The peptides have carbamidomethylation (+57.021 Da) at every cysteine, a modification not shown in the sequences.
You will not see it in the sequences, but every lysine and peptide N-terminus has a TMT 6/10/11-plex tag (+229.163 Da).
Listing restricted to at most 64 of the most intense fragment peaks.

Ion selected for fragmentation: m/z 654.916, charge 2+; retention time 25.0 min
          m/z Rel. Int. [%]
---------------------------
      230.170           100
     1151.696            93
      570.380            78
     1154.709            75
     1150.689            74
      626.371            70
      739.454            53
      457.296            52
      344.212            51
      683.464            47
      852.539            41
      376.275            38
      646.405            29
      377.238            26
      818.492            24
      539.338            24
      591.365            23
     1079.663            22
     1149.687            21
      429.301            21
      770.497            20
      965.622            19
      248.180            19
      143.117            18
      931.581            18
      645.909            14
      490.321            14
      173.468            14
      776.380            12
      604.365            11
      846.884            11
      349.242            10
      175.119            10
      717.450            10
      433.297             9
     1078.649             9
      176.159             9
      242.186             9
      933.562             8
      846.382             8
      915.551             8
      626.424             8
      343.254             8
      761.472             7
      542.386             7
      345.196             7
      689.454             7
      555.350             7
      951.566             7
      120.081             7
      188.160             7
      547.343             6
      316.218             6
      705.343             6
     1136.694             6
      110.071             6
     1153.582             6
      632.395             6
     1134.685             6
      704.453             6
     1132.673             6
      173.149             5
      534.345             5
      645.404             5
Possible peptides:
1. NLLISYK (very high)
PTMs: only the fixed ones | Cleavages seen: 6 of 6 | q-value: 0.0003 | Species: Chaetomium thermophilum | Observed mass: 1307.817 Da | Order not shown by the fragments: none
Assignments: whole tag (230.170), a1 (316.218), b1 (344.212), y1 (376.275), a2 (429.301), b2 (457.296), y2 (539.338), a3 (542.386), b3 (570.380), y3 (626.371), p-H2O++ (645.909), p-NH3++ (646.405), b4 (683.464), y4 (739.454), b5 (770.497), y5 (852.539), b6-H2O (915.551), b6 (933.562), y6 (965.622)

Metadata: The sample was sourced from Thermochaetoides thermophila. Conditions of this sample: strain: CGMCC 3.17990; material: mycelium; medium: CCM medium; time: 3 days growth; temperature: 30, 50 and 55 °C mixed in one TMT set; fraction: 12. Digestion protease: trypsin. Mass spectrometer: Q Exactive Plus. Fragmentation method: HCD.